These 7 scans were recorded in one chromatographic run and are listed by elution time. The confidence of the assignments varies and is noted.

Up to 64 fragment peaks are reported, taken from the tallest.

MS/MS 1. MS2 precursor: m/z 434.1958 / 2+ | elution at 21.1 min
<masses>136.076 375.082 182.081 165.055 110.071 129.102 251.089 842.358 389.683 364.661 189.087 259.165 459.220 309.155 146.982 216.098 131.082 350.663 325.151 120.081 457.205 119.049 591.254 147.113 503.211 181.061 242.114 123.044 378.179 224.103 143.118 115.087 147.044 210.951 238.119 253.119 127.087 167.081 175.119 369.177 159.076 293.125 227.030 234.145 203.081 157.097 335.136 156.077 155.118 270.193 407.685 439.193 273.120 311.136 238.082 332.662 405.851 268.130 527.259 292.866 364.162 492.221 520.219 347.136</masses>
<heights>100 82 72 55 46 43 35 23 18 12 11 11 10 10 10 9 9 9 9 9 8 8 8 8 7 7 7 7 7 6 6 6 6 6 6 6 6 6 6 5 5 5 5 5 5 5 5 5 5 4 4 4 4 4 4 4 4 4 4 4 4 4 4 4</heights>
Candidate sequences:
1. SQGPSASAY - moderate, 80%
Identified fragments: 182.081 y1 +Y; 253.119 y2 +A; 216.098 b2 +SQ; 273.120 b3 +G; 457.205 b5 +PS; 439.193 b5-H2O; 224.103 int(GPS-H2O); 242.114 int(GPS); 136.076 imm(Y)

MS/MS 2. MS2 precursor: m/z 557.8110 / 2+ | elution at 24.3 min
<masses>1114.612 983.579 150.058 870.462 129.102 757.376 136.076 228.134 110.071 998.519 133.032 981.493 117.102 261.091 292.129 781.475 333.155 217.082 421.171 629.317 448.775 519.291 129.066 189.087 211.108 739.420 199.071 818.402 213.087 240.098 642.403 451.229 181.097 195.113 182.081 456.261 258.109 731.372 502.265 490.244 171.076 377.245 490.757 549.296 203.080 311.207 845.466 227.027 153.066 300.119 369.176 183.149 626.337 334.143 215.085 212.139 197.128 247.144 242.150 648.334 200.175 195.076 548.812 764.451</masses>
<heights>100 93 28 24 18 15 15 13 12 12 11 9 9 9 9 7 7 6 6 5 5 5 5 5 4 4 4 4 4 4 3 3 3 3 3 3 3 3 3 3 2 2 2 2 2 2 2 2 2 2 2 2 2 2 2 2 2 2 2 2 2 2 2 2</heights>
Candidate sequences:
1. VQIQRRPSM - strong, 85%
Identified fragments: 150.058 y1 +M; 334.143 y3 +PS; 490.244 y4 +R; 228.134 b2 +VQ; 781.475 b6; 629.317 y5-NH3; 757.376 y6-NH3; 870.462 y7-NH3; 998.519 y8-NH3; 211.108 b2-NH3; 764.451 b6-NH3; 549.296 precursor-NH3^2; 1114.612 precursor

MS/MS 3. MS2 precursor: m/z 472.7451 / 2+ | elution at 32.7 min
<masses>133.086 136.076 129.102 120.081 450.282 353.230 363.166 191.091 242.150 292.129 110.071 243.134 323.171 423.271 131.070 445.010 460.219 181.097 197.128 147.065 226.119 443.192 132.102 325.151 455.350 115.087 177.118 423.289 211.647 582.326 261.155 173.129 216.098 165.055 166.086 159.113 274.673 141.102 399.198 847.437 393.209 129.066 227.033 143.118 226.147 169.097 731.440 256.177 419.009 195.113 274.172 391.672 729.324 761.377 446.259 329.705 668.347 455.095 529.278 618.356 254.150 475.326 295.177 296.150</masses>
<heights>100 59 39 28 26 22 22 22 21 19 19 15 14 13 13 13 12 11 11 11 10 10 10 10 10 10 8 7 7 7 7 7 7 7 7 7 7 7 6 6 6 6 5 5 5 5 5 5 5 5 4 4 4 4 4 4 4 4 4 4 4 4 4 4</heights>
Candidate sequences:
1. YQAPPQQL - weak, 50%
Identified fragments: 132.102 y1 +L; 582.326 y5; 292.129 b2 +YQ; 363.166 b3 +A; 460.219 b4 +P; 242.150 y2-H2O; 243.134 y2-NH3; 443.192 b4-NH3; 323.171 int(PPQ); 136.076 imm(Y)

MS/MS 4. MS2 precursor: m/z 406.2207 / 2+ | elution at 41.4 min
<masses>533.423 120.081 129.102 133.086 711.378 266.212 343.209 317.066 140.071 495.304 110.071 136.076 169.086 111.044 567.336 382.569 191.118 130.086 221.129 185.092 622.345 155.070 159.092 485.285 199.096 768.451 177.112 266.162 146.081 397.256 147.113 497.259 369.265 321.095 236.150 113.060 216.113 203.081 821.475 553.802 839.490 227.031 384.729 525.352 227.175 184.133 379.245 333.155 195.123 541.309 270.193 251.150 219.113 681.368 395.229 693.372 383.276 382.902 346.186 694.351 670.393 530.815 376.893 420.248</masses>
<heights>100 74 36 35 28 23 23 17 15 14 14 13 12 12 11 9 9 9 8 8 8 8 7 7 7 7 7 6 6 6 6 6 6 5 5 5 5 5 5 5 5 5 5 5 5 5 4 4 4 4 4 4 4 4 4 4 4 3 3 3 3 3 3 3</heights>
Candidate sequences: unidentified

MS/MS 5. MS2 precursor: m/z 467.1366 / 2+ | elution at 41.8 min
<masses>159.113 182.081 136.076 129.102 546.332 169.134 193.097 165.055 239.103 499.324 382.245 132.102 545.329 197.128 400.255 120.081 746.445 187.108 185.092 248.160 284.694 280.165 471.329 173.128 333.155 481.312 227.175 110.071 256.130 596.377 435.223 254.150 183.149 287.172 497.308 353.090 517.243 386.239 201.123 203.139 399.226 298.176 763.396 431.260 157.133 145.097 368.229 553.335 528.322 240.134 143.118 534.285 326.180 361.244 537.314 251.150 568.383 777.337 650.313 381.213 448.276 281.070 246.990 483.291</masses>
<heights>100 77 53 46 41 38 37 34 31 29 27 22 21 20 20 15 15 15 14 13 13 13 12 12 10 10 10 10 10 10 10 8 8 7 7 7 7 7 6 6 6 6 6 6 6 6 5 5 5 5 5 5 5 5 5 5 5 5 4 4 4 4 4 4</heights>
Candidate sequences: unknown

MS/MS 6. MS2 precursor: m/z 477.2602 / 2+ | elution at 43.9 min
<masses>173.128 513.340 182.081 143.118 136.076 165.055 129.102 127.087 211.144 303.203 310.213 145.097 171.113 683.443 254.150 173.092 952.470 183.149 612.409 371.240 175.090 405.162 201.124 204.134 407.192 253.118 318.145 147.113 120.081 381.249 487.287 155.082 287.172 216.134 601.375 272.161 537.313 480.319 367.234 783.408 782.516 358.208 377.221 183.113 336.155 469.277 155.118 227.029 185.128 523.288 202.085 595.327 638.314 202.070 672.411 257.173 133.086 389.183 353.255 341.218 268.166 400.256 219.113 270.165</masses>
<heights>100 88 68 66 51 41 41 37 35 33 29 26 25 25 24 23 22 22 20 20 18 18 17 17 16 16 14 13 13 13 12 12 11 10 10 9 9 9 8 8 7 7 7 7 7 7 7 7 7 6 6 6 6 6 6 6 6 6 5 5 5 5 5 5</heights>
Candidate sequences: no confident match
Several fragments fit a peptide of similar m/z: ATVAVPLVGK, 2+, precursor 477.80. Ions: 147.113 y1; 173.092 b2; 204.134 y2; 272.161 b3; 303.203 y3; 513.340 y5; 612.409 y6; 683.443 y7; 782.516 y8

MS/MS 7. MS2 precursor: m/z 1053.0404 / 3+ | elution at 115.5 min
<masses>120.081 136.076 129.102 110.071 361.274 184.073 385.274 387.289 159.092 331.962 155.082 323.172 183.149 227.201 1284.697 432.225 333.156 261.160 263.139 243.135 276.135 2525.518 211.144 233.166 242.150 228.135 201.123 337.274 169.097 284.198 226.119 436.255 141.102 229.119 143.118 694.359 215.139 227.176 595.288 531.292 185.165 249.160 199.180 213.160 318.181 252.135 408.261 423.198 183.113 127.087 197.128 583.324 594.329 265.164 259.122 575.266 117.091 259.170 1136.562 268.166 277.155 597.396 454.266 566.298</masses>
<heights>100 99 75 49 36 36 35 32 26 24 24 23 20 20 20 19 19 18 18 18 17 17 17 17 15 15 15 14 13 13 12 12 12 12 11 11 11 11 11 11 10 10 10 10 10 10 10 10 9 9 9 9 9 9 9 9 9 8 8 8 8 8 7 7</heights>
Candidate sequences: not identified

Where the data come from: The sample was obtained from Homo sapiens. Sample details: material: lung tumor tissue; clinical group: non-small cell lung carcinoma; extract: MHC class I immunoprecipitation (W6/32), eluted peptides. Digestion: none; peptides measured without protease treatment. Mass spectrometer: orbitrap.